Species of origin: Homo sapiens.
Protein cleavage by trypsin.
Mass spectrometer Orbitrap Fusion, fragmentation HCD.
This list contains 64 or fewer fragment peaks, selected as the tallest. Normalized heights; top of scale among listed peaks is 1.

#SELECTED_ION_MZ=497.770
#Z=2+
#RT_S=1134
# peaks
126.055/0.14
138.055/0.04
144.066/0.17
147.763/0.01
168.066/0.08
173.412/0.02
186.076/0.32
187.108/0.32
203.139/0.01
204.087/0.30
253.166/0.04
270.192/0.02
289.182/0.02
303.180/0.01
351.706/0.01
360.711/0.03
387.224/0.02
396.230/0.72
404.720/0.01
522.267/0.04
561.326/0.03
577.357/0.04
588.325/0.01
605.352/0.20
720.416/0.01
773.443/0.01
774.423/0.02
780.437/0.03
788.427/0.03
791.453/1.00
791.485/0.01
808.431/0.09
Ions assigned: no ion series assigned
ID: none found
Observed mass: 993.525 Da